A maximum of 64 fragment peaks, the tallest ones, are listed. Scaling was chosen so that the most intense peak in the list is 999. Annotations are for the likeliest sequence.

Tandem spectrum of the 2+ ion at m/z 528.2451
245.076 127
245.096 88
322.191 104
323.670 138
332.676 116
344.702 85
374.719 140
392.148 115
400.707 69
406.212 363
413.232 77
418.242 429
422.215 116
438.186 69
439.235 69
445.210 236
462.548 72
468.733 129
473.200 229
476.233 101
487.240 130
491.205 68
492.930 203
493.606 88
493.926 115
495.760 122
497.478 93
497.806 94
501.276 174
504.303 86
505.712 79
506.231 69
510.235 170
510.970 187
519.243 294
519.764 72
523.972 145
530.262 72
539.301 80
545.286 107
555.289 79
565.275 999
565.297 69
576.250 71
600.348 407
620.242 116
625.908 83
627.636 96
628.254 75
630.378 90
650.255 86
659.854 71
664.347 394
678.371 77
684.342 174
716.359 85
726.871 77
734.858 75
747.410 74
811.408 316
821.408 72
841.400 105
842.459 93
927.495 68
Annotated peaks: y4 = 418.242 | y5 +M[Oxidation] = 565.275 | y6 +V = 664.347 | y6(2+) = 332.676 | y7 +F = 811.408 | y7(2+) = 406.212 | b2 +ED = 245.076 | b3 +F = 392.148 | b4 +V = 491.205 | y5-64 = 501.276 | y6-64 = 600.348 | y6-18(2+) = 323.670 | y7-64 = 747.410 | b4-18 = 473.200 | b5-18 = 620.242 | precursor-18(2+) = 519.243
Best hit: EDFVM[Oxidation]TAAR, 98%
PTMs: oxidation on M5
Elemental formula: C44H70N12O16S
Theoretical neutral mass: 1054.4753 Da
Share of listed intensity explained: 48%
Source protein: Peptidase S1 domain-containing protein (LOC509956, E1BAD2)
Residues: 56-64
Species: Bos taurus
Observed mass: 1054.476 Da
Residues the ladder does not order: E1-D2, T6-R9

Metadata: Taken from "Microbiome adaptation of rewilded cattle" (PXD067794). Organism: Bos taurus. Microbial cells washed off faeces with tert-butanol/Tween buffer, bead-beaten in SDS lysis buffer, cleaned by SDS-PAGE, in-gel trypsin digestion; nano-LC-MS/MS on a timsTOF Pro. Cleavage enzyme: trypsin. What were the spectra measured on? timsTOF Pro.